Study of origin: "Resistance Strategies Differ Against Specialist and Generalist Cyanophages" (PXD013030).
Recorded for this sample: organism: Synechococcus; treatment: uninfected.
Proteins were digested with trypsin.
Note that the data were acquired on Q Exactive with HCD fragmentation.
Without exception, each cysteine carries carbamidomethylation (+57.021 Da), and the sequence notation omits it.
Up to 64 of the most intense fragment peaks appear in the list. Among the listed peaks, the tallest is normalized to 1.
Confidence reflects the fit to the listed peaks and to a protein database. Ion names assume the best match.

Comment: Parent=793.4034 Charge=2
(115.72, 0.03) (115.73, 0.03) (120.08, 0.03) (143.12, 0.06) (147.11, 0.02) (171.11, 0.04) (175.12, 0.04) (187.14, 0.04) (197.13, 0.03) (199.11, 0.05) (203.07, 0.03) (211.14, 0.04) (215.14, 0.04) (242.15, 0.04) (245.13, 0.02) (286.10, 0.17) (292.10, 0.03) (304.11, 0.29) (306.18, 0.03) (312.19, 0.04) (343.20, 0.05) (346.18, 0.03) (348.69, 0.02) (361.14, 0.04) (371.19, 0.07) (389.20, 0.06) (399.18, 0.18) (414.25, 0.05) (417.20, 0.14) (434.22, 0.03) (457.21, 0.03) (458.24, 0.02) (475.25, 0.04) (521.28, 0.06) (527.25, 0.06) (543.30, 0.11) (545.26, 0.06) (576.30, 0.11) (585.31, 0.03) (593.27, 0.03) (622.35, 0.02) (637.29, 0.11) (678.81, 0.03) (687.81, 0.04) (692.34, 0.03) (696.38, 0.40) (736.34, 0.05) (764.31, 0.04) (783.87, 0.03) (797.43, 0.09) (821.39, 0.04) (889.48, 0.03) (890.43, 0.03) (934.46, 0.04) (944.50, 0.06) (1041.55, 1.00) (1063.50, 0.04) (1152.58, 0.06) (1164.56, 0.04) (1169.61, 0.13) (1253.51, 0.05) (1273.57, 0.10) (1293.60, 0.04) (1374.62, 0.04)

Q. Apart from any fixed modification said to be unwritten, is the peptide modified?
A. The answer is no.

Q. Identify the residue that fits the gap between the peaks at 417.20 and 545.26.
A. The interval measures 128.06 and matches glutamine (Q), residue mass 128.06.

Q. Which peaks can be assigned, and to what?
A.
175.12	y(1)
414.25	y(4)
696.38	y(8)
348.69	y(8)^2
797.43	y(9)
944.50	y(10)
1041.55	y(11)
521.28	y(11)^2
1169.61	y(12)
585.31	y(12)^2
203.07	b(2)
304.11	b(3)
417.20	b(4)
545.26	b(5)
890.43	b(8)
1152.58	y(12)-NH3
576.30	y(12)-H2O^2
286.10	b(3)-H2O
399.18	b(4)-H2O
527.25	b(5)-H2O
389.20	a(4)
171.11	internal-TP-CO
187.14	internal-TI-CO
197.13	internal-TI-H2O
199.11	internal-TP
215.14	internal-TI
242.15	internal-IQ
245.13	internal-PF
343.20	internal-TIQ
346.18	internal-PFT
120.08	F immonium

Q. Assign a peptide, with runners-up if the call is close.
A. SDTIQPFTPGGAPAAR
Conf.: high, 99%
Competing matches: nothing close